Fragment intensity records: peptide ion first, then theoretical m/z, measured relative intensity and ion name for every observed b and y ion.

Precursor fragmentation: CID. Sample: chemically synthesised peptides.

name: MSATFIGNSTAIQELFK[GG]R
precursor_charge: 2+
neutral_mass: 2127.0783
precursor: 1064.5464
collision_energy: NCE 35
ms2:
  - {mz: 391.165, intensity: 3, annotation: "b4"}
  - {mz: 417.257, intensity: 21, annotation: "y2"}
  - {mz: 538.233, intensity: 7, annotation: "b5"}
  - {mz: 564.325, intensity: 39, annotation: "y3"}
  - {mz: 610.343, intensity: 2, annotation: "y9²⁺"}
  - {mz: 651.317, intensity: 10, annotation: "b6"}
  - {mz: 653.859, intensity: 2, annotation: "y10²⁺"}
  - {mz: 677.409, intensity: 29, annotation: "y4"}
  - {mz: 708.339, intensity: 4, annotation: "b7"}
  - {mz: 710.881, intensity: 2, annotation: "y11²⁺"}
  - {mz: 739.392, intensity: 13, annotation: "y12²⁺"}
  - {mz: 795.934, intensity: 5, annotation: "y13²⁺"}
  - {mz: 806.452, intensity: 44, annotation: "y5"}
  - {mz: 822.381, intensity: 7, annotation: "b8"}
  - {mz: 869.468, intensity: 28, annotation: "y14²⁺"}
  - {mz: 909.413, intensity: 10, annotation: "b9"}
  - {mz: 919.992, intensity: 12, annotation: "y15²⁺"}
  - {mz: 934.510, intensity: 78, annotation: "y6"}
  - {mz: 955.510, intensity: 4, annotation: "y16²⁺"}
  - {mz: 977.491, intensity: 4, annotation: "b17²⁺"}
  - {mz: 999.026, intensity: 10, annotation: "y17²⁺"}
  - {mz: 1010.461, intensity: 8, annotation: "b10"}
  - {mz: 1047.595, intensity: 100, annotation: "y7"}
  - {mz: 1081.498, intensity: 3, annotation: "b11"}
  - {mz: 1118.632, intensity: 32, annotation: "y8"}
  - {mz: 1194.582, intensity: 7, annotation: "b12"}
  - {mz: 1219.679, intensity: 28, annotation: "y9"}
  - {mz: 1306.711, intensity: 28, annotation: "y10"}
  - {mz: 1322.641, intensity: 4, annotation: "b13"}
  - {mz: 1420.754, intensity: 21, annotation: "y11"}
  - {mz: 1451.683, intensity: 4, annotation: "b14"}
  - {mz: 1477.776, intensity: 83, annotation: "y12"}
  - {mz: 1564.768, intensity: 3, annotation: "b15"}
  - {mz: 1590.860, intensity: 22, annotation: "y13"}
  - {mz: 1711.836, intensity: 2, annotation: "b16"}
  - {mz: 1737.928, intensity: 2, annotation: "y14"}
  - {mz: 1953.974, intensity: 2, annotation: "b17"}

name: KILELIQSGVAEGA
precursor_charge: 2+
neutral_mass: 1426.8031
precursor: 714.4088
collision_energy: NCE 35
ms2:
  - {mz: 242.186, intensity: 4, annotation: "b2"}
  - {mz: 276.119, intensity: 9, annotation: "y3"}
  - {mz: 347.156, intensity: 20, annotation: "y4"}
  - {mz: 355.270, intensity: 21, annotation: "b3"}
  - {mz: 446.225, intensity: 6, annotation: "y5"}
  - {mz: 463.289, intensity: 2, annotation: "b8²⁺"}
  - {mz: 484.313, intensity: 23, annotation: "b4"}
  - {mz: 491.800, intensity: 6, annotation: "b9²⁺"}
  - {mz: 503.246, intensity: 11, annotation: "y6"}
  - {mz: 541.334, intensity: 18, annotation: "b10²⁺"}
  - {mz: 576.853, intensity: 36, annotation: "b11²⁺"}
  - {mz: 590.278, intensity: 39, annotation: "y7"}
  - {mz: 597.397, intensity: 58, annotation: "b5"}
  - {mz: 641.374, intensity: 100, annotation: "b12²⁺"}
  - {mz: 669.885, intensity: 35, annotation: "b13²⁺"}
  - {mz: 718.337, intensity: 2, annotation: "y8"}
  - {mz: 831.421, intensity: 42, annotation: "y9"}
  - {mz: 838.540, intensity: 51, annotation: "b7"}
  - {mz: 925.572, intensity: 26, annotation: "b8"}
  - {mz: 944.505, intensity: 18, annotation: "y10"}
  - {mz: 982.593, intensity: 17, annotation: "b9"}
  - {mz: 1073.547, intensity: 14, annotation: "y11"}
  - {mz: 1081.662, intensity: 76, annotation: "b10"}
  - {mz: 1152.699, intensity: 39, annotation: "b11"}
  - {mz: 1186.631, intensity: 11, annotation: "y12"}
  - {mz: 1281.741, intensity: 4, annotation: "b12"}
  - {mz: 1299.715, intensity: 2, annotation: "y13"}

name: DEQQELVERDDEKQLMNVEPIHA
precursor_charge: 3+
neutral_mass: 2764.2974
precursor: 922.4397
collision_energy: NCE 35
ms2:
  - {mz: 340.198, intensity: 3, annotation: "y3"}
  - {mz: 373.135, intensity: 3, annotation: "b3"}
  - {mz: 390.206, intensity: 2, annotation: "y7²⁺"}
  - {mz: 437.251, intensity: 35, annotation: "y4"}
  - {mz: 501.194, intensity: 8, annotation: "b4"}
  - {mz: 564.270, intensity: 1, annotation: "b9²⁺"}
  - {mz: 566.293, intensity: 9, annotation: "y5"}
  - {mz: 576.298, intensity: 2, annotation: "y10²⁺"}
  - {mz: 621.784, intensity: 4, annotation: "b10²⁺"}
  - {mz: 630.237, intensity: 11, annotation: "b5"}
  - {mz: 640.345, intensity: 7, annotation: "y11²⁺"}
  - {mz: 665.362, intensity: 12, annotation: "y6"}
  - {mz: 679.297, intensity: 4, annotation: "b11²⁺"}
  - {mz: 704.866, intensity: 31, annotation: "y12²⁺"}
  - {mz: 743.321, intensity: 17, annotation: "b6"}
  - {mz: 762.380, intensity: 14, annotation: "y13²⁺"}
  - {mz: 779.405, intensity: 30, annotation: "y7"}
  - {mz: 807.866, intensity: 19, annotation: "b13²⁺"}
  - {mz: 819.893, intensity: 13, annotation: "y14²⁺"}
  - {mz: 842.389, intensity: 13, annotation: "b7"}
  - {mz: 871.895, intensity: 52, annotation: "b14²⁺"}
  - {mz: 897.944, intensity: 23, annotation: "y15²⁺"}
  - {mz: 910.445, intensity: 42, annotation: "y8"}
  - {mz: 928.437, intensity: 6, annotation: "b15²⁺"}
  - {mz: 962.465, intensity: 16, annotation: "y16²⁺"}
  - {mz: 971.432, intensity: 8, annotation: "b8"}
  - {mz: 993.957, intensity: 9, annotation: "b16²⁺"}
  - {mz: 1011.999, intensity: 21, annotation: "y17²⁺"}
  - {mz: 1023.529, intensity: 36, annotation: "y9"}
  - {mz: 1050.979, intensity: 20, annotation: "b17²⁺"}
  - {mz: 1068.541, intensity: 25, annotation: "y18²⁺"}
  - {mz: 1100.513, intensity: 28, annotation: "b18²⁺"}
  - {mz: 1127.533, intensity: 14, annotation: "b9"}
  - {mz: 1133.063, intensity: 8, annotation: "y19²⁺"}
  - {mz: 1151.588, intensity: 18, annotation: "y10"}
  - {mz: 1165.034, intensity: 80, annotation: "b19²⁺"}
  - {mz: 1197.092, intensity: 8, annotation: "y20²⁺"}
  - {mz: 1213.561, intensity: 12, annotation: "b20²⁺"}
  - {mz: 1242.560, intensity: 20, annotation: "b10"}
  - {mz: 1261.121, intensity: 28, annotation: "y21²⁺"}
  - {mz: 1270.103, intensity: 100, annotation: "b21²⁺"}
  - {mz: 1279.683, intensity: 3, annotation: "y11"}
  - {mz: 1325.642, intensity: 2, annotation: "y22²⁺"}
  - {mz: 1338.632, intensity: 3, annotation: "b22²⁺"}
  - {mz: 1357.587, intensity: 44, annotation: "b11"}
  - {mz: 1408.725, intensity: 2, annotation: "y12"}
  - {mz: 1486.629, intensity: 26, annotation: "b12"}
  - {mz: 1614.724, intensity: 8, annotation: "b13"}

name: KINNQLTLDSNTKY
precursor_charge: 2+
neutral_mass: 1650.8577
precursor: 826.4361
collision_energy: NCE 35
ms2:
  - {mz: 242.186, intensity: 2, annotation: "b2"}
  - {mz: 310.176, intensity: 9, annotation: "y2"}
  - {mz: 356.229, intensity: 6, annotation: "b3"}
  - {mz: 411.224, intensity: 6, annotation: "y3"}
  - {mz: 470.272, intensity: 9, annotation: "b4"}
  - {mz: 471.232, intensity: 2, annotation: "y8²⁺"}
  - {mz: 525.267, intensity: 7, annotation: "y4"}
  - {mz: 527.774, intensity: 2, annotation: "y9²⁺"}
  - {mz: 564.306, intensity: 6, annotation: "b10²⁺"}
  - {mz: 591.804, intensity: 7, annotation: "y10²⁺"}
  - {mz: 598.331, intensity: 10, annotation: "b5"}
  - {mz: 612.299, intensity: 51, annotation: "y5"}
  - {mz: 621.328, intensity: 9, annotation: "b11²⁺"}
  - {mz: 648.825, intensity: 3, annotation: "y11²⁺"}
  - {mz: 671.852, intensity: 17, annotation: "b12²⁺"}
  - {mz: 705.847, intensity: 6, annotation: "y12²⁺"}
  - {mz: 711.415, intensity: 58, annotation: "b6"}
  - {mz: 727.326, intensity: 69, annotation: "y6"}
  - {mz: 735.899, intensity: 4, annotation: "b13²⁺"}
  - {mz: 762.389, intensity: 22, annotation: "y13²⁺"}
  - {mz: 812.462, intensity: 22, annotation: "b7"}
  - {mz: 840.410, intensity: 13, annotation: "y7"}
  - {mz: 925.547, intensity: 33, annotation: "b8"}
  - {mz: 941.457, intensity: 44, annotation: "y8"}
  - {mz: 1040.573, intensity: 100, annotation: "b9"}
  - {mz: 1054.542, intensity: 25, annotation: "y9"}
  - {mz: 1127.605, intensity: 14, annotation: "b10"}
  - {mz: 1182.600, intensity: 6, annotation: "y10"}
  - {mz: 1241.648, intensity: 28, annotation: "b11"}
  - {mz: 1296.643, intensity: 11, annotation: "y11"}
  - {mz: 1342.696, intensity: 34, annotation: "b12"}
  - {mz: 1410.686, intensity: 24, annotation: "y12"}
  - {mz: 1523.770, intensity: 8, annotation: "y13"}

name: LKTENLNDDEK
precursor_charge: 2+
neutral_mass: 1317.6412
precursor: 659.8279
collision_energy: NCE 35
ms2:
  - {mz: 242.186, intensity: 15, annotation: "b2"}
  - {mz: 276.155, intensity: 20, annotation: "y2"}
  - {mz: 343.234, intensity: 6, annotation: "b3"}
  - {mz: 350.205, intensity: 2, annotation: "b6²⁺"}
  - {mz: 367.172, intensity: 2, annotation: "y6²⁺"}
  - {mz: 391.182, intensity: 14, annotation: "y3"}
  - {mz: 424.193, intensity: 3, annotation: "y7²⁺"}
  - {mz: 472.277, intensity: 9, annotation: "b4"}
  - {mz: 488.715, intensity: 12, annotation: "y8²⁺"}
  - {mz: 506.209, intensity: 8, annotation: "y4"}
  - {mz: 522.254, intensity: 2, annotation: "b9²⁺"}
  - {mz: 586.320, intensity: 40, annotation: "b5"}
  - {mz: 603.286, intensity: 29, annotation: "y10²⁺"}
  - {mz: 620.252, intensity: 21, annotation: "y5"}
  - {mz: 699.404, intensity: 6, annotation: "b6"}
  - {mz: 733.336, intensity: 14, annotation: "y6"}
  - {mz: 813.446, intensity: 4, annotation: "b7"}
  - {mz: 847.379, intensity: 25, annotation: "y7"}
  - {mz: 928.473, intensity: 20, annotation: "b8"}
  - {mz: 976.422, intensity: 18, annotation: "y8"}
  - {mz: 1043.500, intensity: 56, annotation: "b9"}
  - {mz: 1077.469, intensity: 100, annotation: "y9"}
  - {mz: 1172.543, intensity: 9, annotation: "b10"}

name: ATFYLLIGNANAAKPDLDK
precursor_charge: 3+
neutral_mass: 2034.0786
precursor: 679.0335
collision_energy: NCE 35
ms2:
  - {mz: 320.160, intensity: 1, annotation: "b3"}
  - {mz: 375.224, intensity: 1, annotation: "y3"}
  - {mz: 393.721, intensity: 1, annotation: "y7²⁺"}
  - {mz: 429.240, intensity: 2, annotation: "y8²⁺"}
  - {mz: 483.224, intensity: 5, annotation: "b4"}
  - {mz: 486.261, intensity: 3, annotation: "y9²⁺"}
  - {mz: 521.780, intensity: 2, annotation: "y10²⁺"}
  - {mz: 578.801, intensity: 31, annotation: "y11²⁺"}
  - {mz: 587.304, intensity: 4, annotation: "y5"}
  - {mz: 596.308, intensity: 12, annotation: "b5"}
  - {mz: 607.312, intensity: 100, annotation: "y12²⁺"}
  - {mz: 663.854, intensity: 36, annotation: "y13²⁺"}
  - {mz: 709.392, intensity: 20, annotation: "b6"}
  - {mz: 720.396, intensity: 52, annotation: "y14²⁺"}
  - {mz: 776.938, intensity: 58, annotation: "y15²⁺"}
  - {mz: 822.476, intensity: 29, annotation: "b7"}
  - {mz: 858.470, intensity: 49, annotation: "y16²⁺"}
  - {mz: 879.497, intensity: 10, annotation: "b8"}
  - {mz: 932.004, intensity: 48, annotation: "y17²⁺"}
  - {mz: 1064.578, intensity: 1, annotation: "b10"}

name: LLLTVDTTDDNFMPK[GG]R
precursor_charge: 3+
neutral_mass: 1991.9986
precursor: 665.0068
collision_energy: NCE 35
ms2:
  - {mz: 227.175, intensity: 16, annotation: "b2"}
  - {mz: 257.658, intensity: 4, annotation: "y3²⁺"}
  - {mz: 323.179, intensity: 2, annotation: "y4²⁺"}
  - {mz: 340.259, intensity: 6, annotation: "b3"}
  - {mz: 396.713, intensity: 2, annotation: "y5²⁺"}
  - {mz: 417.257, intensity: 1, annotation: "y2"}
  - {mz: 441.307, intensity: 5, annotation: "b4"}
  - {mz: 511.248, intensity: 3, annotation: "y7²⁺"}
  - {mz: 514.310, intensity: 43, annotation: "y3"}
  - {mz: 540.376, intensity: 6, annotation: "b5"}
  - {mz: 568.761, intensity: 4, annotation: "y8²⁺"}
  - {mz: 619.285, intensity: 6, annotation: "y9²⁺"}
  - {mz: 645.350, intensity: 19, annotation: "y4"}
  - {mz: 655.403, intensity: 3, annotation: "b6"}
  - {mz: 669.809, intensity: 2, annotation: "y10²⁺"}
  - {mz: 727.322, intensity: 44, annotation: "y11²⁺"}
  - {mz: 756.450, intensity: 3, annotation: "b7"}
  - {mz: 776.857, intensity: 23, annotation: "y12²⁺"}
  - {mz: 792.419, intensity: 5, annotation: "y5"}
  - {mz: 827.380, intensity: 78, annotation: "y13²⁺"}
  - {mz: 857.498, intensity: 4, annotation: "b8"}
  - {mz: 883.923, intensity: 100, annotation: "y14²⁺"}
  - {mz: 906.461, intensity: 4, annotation: "y6"}
  - {mz: 909.951, intensity: 2, annotation: "b15²⁺"}
  - {mz: 940.465, intensity: 5, annotation: "y15²⁺"}
  - {mz: 972.525, intensity: 2, annotation: "b9"}
  - {mz: 1021.488, intensity: 1, annotation: "y7"}
  - {mz: 1087.552, intensity: 1, annotation: "b10"}
  - {mz: 1201.595, intensity: 2, annotation: "b11"}
  - {mz: 1348.663, intensity: 2, annotation: "b12"}

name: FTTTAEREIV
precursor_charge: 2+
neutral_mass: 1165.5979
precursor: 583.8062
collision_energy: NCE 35
ms2:
  - {mz: 231.170, intensity: 3, annotation: "y2"}
  - {mz: 249.123, intensity: 5, annotation: "b2"}
  - {mz: 350.171, intensity: 1, annotation: "b3"}
  - {mz: 404.203, intensity: 1, annotation: "b7²⁺"}
  - {mz: 409.224, intensity: 3, annotation: "y7²⁺"}
  - {mz: 451.219, intensity: 9, annotation: "b4"}
  - {mz: 459.748, intensity: 6, annotation: "y8²⁺"}
  - {mz: 468.725, intensity: 13, annotation: "b8²⁺"}
  - {mz: 510.272, intensity: 13, annotation: "y9²⁺"}
  - {mz: 516.314, intensity: 45, annotation: "y4"}
  - {mz: 522.256, intensity: 8, annotation: "b5"}
  - {mz: 525.267, intensity: 100, annotation: "b9²⁺"}
  - {mz: 645.357, intensity: 11, annotation: "y5"}
  - {mz: 651.298, intensity: 2, annotation: "b6"}
  - {mz: 716.394, intensity: 7, annotation: "y6"}
  - {mz: 807.400, intensity: 4, annotation: "b7"}
  - {mz: 817.441, intensity: 6, annotation: "y7"}
  - {mz: 918.489, intensity: 13, annotation: "y8"}
  - {mz: 936.442, intensity: 16, annotation: "b8"}
  - {mz: 1019.537, intensity: 2, annotation: "y9"}
  - {mz: 1049.526, intensity: 9, annotation: "b9"}

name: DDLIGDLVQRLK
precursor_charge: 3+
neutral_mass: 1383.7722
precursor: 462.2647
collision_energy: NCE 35
ms2:
  - {mz: 231.061, intensity: 10, annotation: "b2"}
  - {mz: 322.216, intensity: 2, annotation: "y5²⁺"}
  - {mz: 344.145, intensity: 21, annotation: "b3"}
  - {mz: 378.758, intensity: 10, annotation: "y6²⁺"}
  - {mz: 416.298, intensity: 10, annotation: "y3"}
  - {mz: 436.272, intensity: 4, annotation: "y7²⁺"}
  - {mz: 457.229, intensity: 1, annotation: "b4"}
  - {mz: 464.782, intensity: 3, annotation: "y8²⁺"}
  - {mz: 521.324, intensity: 59, annotation: "y9²⁺"}
  - {mz: 544.357, intensity: 10, annotation: "y4"}
  - {mz: 563.299, intensity: 8, annotation: "b10²⁺"}
  - {mz: 577.866, intensity: 100, annotation: "y10²⁺"}
  - {mz: 619.841, intensity: 1, annotation: "b11²⁺"}
  - {mz: 629.278, intensity: 2, annotation: "b6"}
  - {mz: 635.380, intensity: 4, annotation: "y11²⁺"}
  - {mz: 643.425, intensity: 4, annotation: "y5"}

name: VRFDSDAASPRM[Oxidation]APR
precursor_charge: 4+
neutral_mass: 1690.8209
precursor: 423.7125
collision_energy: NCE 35
ms2:
  - {mz: 175.119, intensity: 3, annotation: "y1"}
  - {mz: 256.177, intensity: 4, annotation: "b2"}
  - {mz: 259.640, intensity: 1, annotation: "b4²⁺"}
  - {mz: 277.482, intensity: 3, annotation: "y7³⁺"}
  - {mz: 301.161, intensity: 3, annotation: "y8³⁺"}
  - {mz: 303.156, intensity: 7, annotation: "b5²⁺"}
  - {mz: 324.840, intensity: 16, annotation: "y9³⁺"}
  - {mz: 343.209, intensity: 4, annotation: "y3"}
  - {mz: 360.669, intensity: 22, annotation: "b6²⁺"}
  - {mz: 363.182, intensity: 10, annotation: "y10³⁺"}
  - {mz: 372.203, intensity: 29, annotation: "y6²⁺"}
  - {mz: 392.193, intensity: 4, annotation: "y11³⁺"}
  - {mz: 396.188, intensity: 21, annotation: "b7²⁺"}
  - {mz: 401.535, intensity: 1, annotation: "b11³⁺"}
  - {mz: 415.719, intensity: 48, annotation: "y7²⁺"}
  - {mz: 431.706, intensity: 8, annotation: "b8²⁺"}
  - {mz: 451.237, intensity: 100, annotation: "y8²⁺"}
  - {mz: 474.226, intensity: 3, annotation: "b13³⁺"}
  - {mz: 475.222, intensity: 7, annotation: "b9²⁺"}
  - {mz: 479.558, intensity: 5, annotation: "y13³⁺"}
  - {mz: 486.756, intensity: 41, annotation: "y9²⁺"}
  - {mz: 506.577, intensity: 4, annotation: "b14³⁺"}
  - {mz: 518.272, intensity: 8, annotation: "b4"}
  - {mz: 531.591, intensity: 3, annotation: "y14³⁺"}
  - {mz: 544.269, intensity: 22, annotation: "y10²⁺"}
  - {mz: 587.785, intensity: 3, annotation: "y11²⁺"}
  - {mz: 605.304, intensity: 7, annotation: "b5"}
  - {mz: 720.331, intensity: 10, annotation: "b6"}
  - {mz: 791.368, intensity: 3, annotation: "b7"}

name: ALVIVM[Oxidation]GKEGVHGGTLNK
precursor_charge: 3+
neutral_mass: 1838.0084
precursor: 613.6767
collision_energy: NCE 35
ms2:
  - {mz: 185.128, intensity: 12, annotation: "b2"}
  - {mz: 261.156, intensity: 3, annotation: "y2"}
  - {mz: 284.197, intensity: 21, annotation: "b3"}
  - {mz: 363.698, intensity: 28, annotation: "y7²⁺"}
  - {mz: 397.281, intensity: 16, annotation: "b4"}
  - {mz: 413.233, intensity: 3, annotation: "y8²⁺"}
  - {mz: 441.743, intensity: 22, annotation: "y9²⁺"}
  - {mz: 496.349, intensity: 9, annotation: "b5"}
  - {mz: 506.265, intensity: 2, annotation: "y10²⁺"}
  - {mz: 532.309, intensity: 7, annotation: "y5"}
  - {mz: 557.320, intensity: 3, annotation: "b11²⁺"}
  - {mz: 570.312, intensity: 3, annotation: "y11²⁺"}
  - {mz: 589.330, intensity: 26, annotation: "y6"}
  - {mz: 598.823, intensity: 40, annotation: "y12²⁺"}
  - {mz: 625.850, intensity: 5, annotation: "b12²⁺"}
  - {mz: 643.385, intensity: 5, annotation: "b6"}
  - {mz: 654.361, intensity: 7, annotation: "b13²⁺"}
  - {mz: 672.340, intensity: 50, annotation: "y13²⁺"}
  - {mz: 721.875, intensity: 78, annotation: "y14²⁺"}
  - {mz: 726.389, intensity: 17, annotation: "y7"}
  - {mz: 778.417, intensity: 100, annotation: "y15²⁺"}
  - {mz: 789.937, intensity: 7, annotation: "b16²⁺"}
  - {mz: 825.458, intensity: 3, annotation: "y8"}
  - {mz: 828.501, intensity: 78, annotation: "b8"}
  - {mz: 846.959, intensity: 29, annotation: "b17²⁺"}
  - {mz: 882.479, intensity: 2, annotation: "y9"}
  - {mz: 884.493, intensity: 2, annotation: "y17²⁺"}
  - {mz: 957.544, intensity: 9, annotation: "b9"}
  - {mz: 1011.522, intensity: 2, annotation: "y10"}
  - {mz: 1014.565, intensity: 5, annotation: "b10"}
  - {mz: 1113.634, intensity: 10, annotation: "b11"}

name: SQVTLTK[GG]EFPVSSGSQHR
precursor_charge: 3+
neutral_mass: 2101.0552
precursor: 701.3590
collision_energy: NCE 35
ms2:
  - {mz: 216.098, intensity: 8, annotation: "b2"}
  - {mz: 312.178, intensity: 2, annotation: "y2"}
  - {mz: 315.166, intensity: 6, annotation: "b3"}
  - {mz: 336.165, intensity: 1, annotation: "y6²⁺"}
  - {mz: 379.681, intensity: 2, annotation: "y7²⁺"}
  - {mz: 416.214, intensity: 2, annotation: "b4"}
  - {mz: 429.215, intensity: 1, annotation: "y8²⁺"}
  - {mz: 440.236, intensity: 3, annotation: "y3"}
  - {mz: 477.741, intensity: 19, annotation: "y9²⁺"}
  - {mz: 501.267, intensity: 2, annotation: "b8²⁺"}
  - {mz: 527.268, intensity: 4, annotation: "y4"}
  - {mz: 529.298, intensity: 3, annotation: "b5"}
  - {mz: 551.275, intensity: 12, annotation: "y10²⁺"}
  - {mz: 574.801, intensity: 1, annotation: "b9²⁺"}
  - {mz: 584.290, intensity: 8, annotation: "y5"}
  - {mz: 615.797, intensity: 7, annotation: "y11²⁺"}
  - {mz: 623.327, intensity: 4, annotation: "b10²⁺"}
  - {mz: 630.346, intensity: 7, annotation: "b6"}
  - {mz: 671.322, intensity: 9, annotation: "y6"}
  - {mz: 672.862, intensity: 16, annotation: "b11²⁺"}
  - {mz: 736.866, intensity: 11, annotation: "y12²⁺"}
  - {mz: 758.354, intensity: 22, annotation: "y7"}
  - {mz: 759.894, intensity: 2, annotation: "b13²⁺"}
  - {mz: 787.390, intensity: 37, annotation: "y13²⁺"}
  - {mz: 788.404, intensity: 2, annotation: "b14²⁺"}
  - {mz: 831.920, intensity: 1, annotation: "b15²⁺"}
  - {mz: 843.932, intensity: 28, annotation: "y14²⁺"}
  - {mz: 857.422, intensity: 6, annotation: "y8"}
  - {mz: 872.484, intensity: 2, annotation: "b7"}
  - {mz: 894.455, intensity: 100, annotation: "y15²⁺"}
  - {mz: 895.950, intensity: 1, annotation: "b16²⁺"}
  - {mz: 943.990, intensity: 48, annotation: "y16²⁺"}
  - {mz: 954.475, intensity: 15, annotation: "y9"}
  - {mz: 964.479, intensity: 4, annotation: "b17²⁺"}
  - {mz: 1001.526, intensity: 3, annotation: "b8"}
  - {mz: 1008.019, intensity: 2, annotation: "y17²⁺"}
  - {mz: 1101.544, intensity: 3, annotation: "y10"}
  - {mz: 1148.595, intensity: 6, annotation: "b9"}

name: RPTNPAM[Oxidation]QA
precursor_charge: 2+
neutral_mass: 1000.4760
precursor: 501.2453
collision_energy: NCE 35
ms2:
  - {mz: 218.114, intensity: 15, annotation: "y2"}
  - {mz: 254.161, intensity: 8, annotation: "b2"}
  - {mz: 319.174, intensity: 4, annotation: "b6²⁺"}
  - {mz: 355.209, intensity: 6, annotation: "b3"}
  - {mz: 365.149, intensity: 17, annotation: "y3"}
  - {mz: 392.692, intensity: 27, annotation: "b7²⁺"}
  - {mz: 436.186, intensity: 2, annotation: "y4"}
  - {mz: 456.721, intensity: 100, annotation: "b8²⁺"}
  - {mz: 469.252, intensity: 83, annotation: "b4"}
  - {mz: 533.239, intensity: 41, annotation: "y5"}
  - {mz: 637.342, intensity: 30, annotation: "b6"}
  - {mz: 647.282, intensity: 6, annotation: "y6"}
  - {mz: 748.329, intensity: 3, annotation: "y7"}
  - {mz: 784.377, intensity: 50, annotation: "b7"}

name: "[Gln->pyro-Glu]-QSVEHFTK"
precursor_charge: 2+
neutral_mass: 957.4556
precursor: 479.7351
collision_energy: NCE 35
ms2:
  - {mz: 147.113, intensity: 19, annotation: "y1"}
  - {mz: 199.071, intensity: 3, annotation: "b2"}
  - {mz: 248.160, intensity: 29, annotation: "y2"}
  - {mz: 266.648, intensity: 9, annotation: "y4²⁺"}
  - {mz: 282.624, intensity: 1, annotation: "b5²⁺"}
  - {mz: 298.140, intensity: 14, annotation: "b3"}
  - {mz: 331.169, intensity: 9, annotation: "y5²⁺"}
  - {mz: 356.158, intensity: 6, annotation: "b6²⁺"}
  - {mz: 380.703, intensity: 25, annotation: "y6²⁺"}
  - {mz: 395.229, intensity: 71, annotation: "y3"}
  - {mz: 406.682, intensity: 6, annotation: "b7²⁺"}
  - {mz: 424.219, intensity: 9, annotation: "y7²⁺"}
  - {mz: 427.182, intensity: 13, annotation: "b4"}
  - {mz: 532.288, intensity: 100, annotation: "y4"}
  - {mz: 564.241, intensity: 55, annotation: "b5"}
  - {mz: 661.330, intensity: 40, annotation: "y5"}
  - {mz: 711.310, intensity: 49, annotation: "b6"}
  - {mz: 760.399, intensity: 4, annotation: "y6"}
  - {mz: 812.357, intensity: 60, annotation: "b7"}